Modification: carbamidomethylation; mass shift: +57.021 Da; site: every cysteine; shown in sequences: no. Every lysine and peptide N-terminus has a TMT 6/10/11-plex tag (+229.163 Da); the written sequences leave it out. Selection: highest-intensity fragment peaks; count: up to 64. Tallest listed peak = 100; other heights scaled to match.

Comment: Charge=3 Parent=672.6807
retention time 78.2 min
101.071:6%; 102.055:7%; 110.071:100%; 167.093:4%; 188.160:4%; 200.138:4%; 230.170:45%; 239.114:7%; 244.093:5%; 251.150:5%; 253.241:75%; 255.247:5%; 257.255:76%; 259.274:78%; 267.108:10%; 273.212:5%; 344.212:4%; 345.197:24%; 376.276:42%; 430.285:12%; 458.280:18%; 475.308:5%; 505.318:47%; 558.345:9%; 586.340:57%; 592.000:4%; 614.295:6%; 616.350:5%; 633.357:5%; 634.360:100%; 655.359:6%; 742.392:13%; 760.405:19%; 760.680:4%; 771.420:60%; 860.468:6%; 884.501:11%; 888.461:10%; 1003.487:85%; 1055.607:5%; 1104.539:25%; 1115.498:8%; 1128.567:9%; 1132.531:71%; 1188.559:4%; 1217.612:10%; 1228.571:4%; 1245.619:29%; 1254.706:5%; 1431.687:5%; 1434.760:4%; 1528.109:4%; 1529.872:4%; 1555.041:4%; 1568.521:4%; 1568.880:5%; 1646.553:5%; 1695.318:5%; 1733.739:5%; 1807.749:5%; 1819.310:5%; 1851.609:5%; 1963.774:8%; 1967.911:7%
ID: DLQSSQDELHEEK
ID confidence: secure
Molecular formula: C79[13C]8H140N20[15N]2O32
Monoisotopic mass: 2015.0213 Da
Precursor mass error: -0.5 ppm
Matched intensity: 69%
Bonds covered: 11 of 12
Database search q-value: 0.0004
Source protein: Leucine-rich repeat flightless-interacting protein 2 (MGAL_10B093746, A0A8B6DWI0)
Location: 259-271
Measured neutral mass: 2015.020 Da
Stretches of unproven order: none
Peak identities:
- immonium Q, 101.071
- immonium E, 102.055
- immonium H, 110.071
- whole tag, 230.170
- internal-HE-CO, 239.114
- internal-QD, 244.093
- internal-LH, 251.150
- internal-HE, 267.108
- b1, 345.197
- y1, 376.276
- a2, 430.285
- b2, 458.280
- y2, 505.318
- a3, 558.345
- b3, 586.340
- y3-H2O, 616.350
- y3, 634.360
- b4-H2O, 655.359
- b5-H2O, 742.392
- b5, 760.405
- y4, 771.420
- a6, 860.468
- y5, 884.501
- b6, 888.461
- b7, 1003.487
- a8, 1104.539
- b8-NH3, 1115.498
- y7, 1128.567
- b8, 1132.531
- b9, 1245.619

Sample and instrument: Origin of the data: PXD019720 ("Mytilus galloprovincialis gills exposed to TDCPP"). Sample origin: Mytilus galloprovincialis. Conditions of this sample: run type: fraction series; material: gills; mixed conditions: control, solvent control (acetone) and TDCPP 10 µg/L at 7 and 28 days; extract: high pH reversed-phase peptide fraction; fraction: fraction 3. The digestion used trypsin. MS instrument: LTQ Orbitrap Elite.